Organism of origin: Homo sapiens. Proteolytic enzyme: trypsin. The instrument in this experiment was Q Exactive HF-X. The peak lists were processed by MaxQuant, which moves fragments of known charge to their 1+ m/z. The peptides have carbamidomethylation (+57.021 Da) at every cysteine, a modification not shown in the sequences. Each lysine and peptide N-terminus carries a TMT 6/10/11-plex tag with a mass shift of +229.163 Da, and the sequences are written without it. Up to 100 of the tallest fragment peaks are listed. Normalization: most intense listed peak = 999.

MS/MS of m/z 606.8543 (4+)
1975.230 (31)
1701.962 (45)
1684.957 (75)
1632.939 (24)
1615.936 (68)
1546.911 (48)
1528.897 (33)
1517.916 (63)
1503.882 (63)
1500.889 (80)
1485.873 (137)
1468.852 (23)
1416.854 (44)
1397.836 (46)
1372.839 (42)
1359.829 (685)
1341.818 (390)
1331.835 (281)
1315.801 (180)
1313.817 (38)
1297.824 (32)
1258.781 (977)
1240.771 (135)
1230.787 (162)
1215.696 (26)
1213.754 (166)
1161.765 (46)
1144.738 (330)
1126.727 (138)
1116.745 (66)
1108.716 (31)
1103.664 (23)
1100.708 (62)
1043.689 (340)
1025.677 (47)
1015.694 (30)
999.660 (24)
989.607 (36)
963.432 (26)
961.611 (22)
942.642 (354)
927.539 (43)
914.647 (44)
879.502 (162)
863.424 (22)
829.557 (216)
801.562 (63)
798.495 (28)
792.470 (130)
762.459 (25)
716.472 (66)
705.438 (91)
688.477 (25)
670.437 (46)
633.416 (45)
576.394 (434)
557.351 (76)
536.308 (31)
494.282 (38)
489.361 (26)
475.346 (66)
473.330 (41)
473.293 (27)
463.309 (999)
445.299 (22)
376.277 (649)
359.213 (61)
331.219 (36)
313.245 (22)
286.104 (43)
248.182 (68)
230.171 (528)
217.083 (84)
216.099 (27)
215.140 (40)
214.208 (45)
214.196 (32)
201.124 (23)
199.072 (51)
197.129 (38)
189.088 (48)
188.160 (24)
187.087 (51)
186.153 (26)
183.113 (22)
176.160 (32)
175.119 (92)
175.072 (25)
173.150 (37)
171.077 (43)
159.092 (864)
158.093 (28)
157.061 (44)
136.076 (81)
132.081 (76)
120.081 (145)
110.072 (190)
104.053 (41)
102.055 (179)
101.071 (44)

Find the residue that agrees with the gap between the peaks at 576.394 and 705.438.
The spacing comes out at 129.044. That corresponds to glutamate (E), residue mass 129.043.

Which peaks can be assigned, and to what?
  376.277 y1
  463.309 y2
  576.394 y3
  705.438 y4
  792.470 y5
  879.502 y6
  359.213 b1
  716.472 b2
  829.557 b3
  942.642 b4
  1043.689 b5
  1144.738 b6
  1258.781 b7
  1359.829 b8
  1632.939 b10
  445.299 y2-H2O
  1025.677 b5-H2O
  1126.727 b6-H2O
  1240.771 b7-H2O
  1341.818 b8-H2O
  1701.962 b11-H2O
  331.219 a1
  688.477 a2
  801.562 a3
  914.647 a4
  1015.694 a5
  1116.745 a6
  1230.787 a7
  1331.835 a8
  157.061 internal-SS-H2O
  175.072 internal-SS
  183.113 internal-LS-H2O
  189.088 internal-SE-CO
  197.129 internal-LT-H2O
  199.072 internal-SE-H2O
  201.124 internal-LS
  215.140 internal-LT
  216.099 internal-TN
  217.083 internal-SE
  102.055 E immonium
  159.092 W immonium
  230.171 tag ion

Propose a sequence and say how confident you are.
EKILTTNTWSSELSK - firm

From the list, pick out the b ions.
b1, b2, b3, b4, b5, b6, b7, b8 and b10.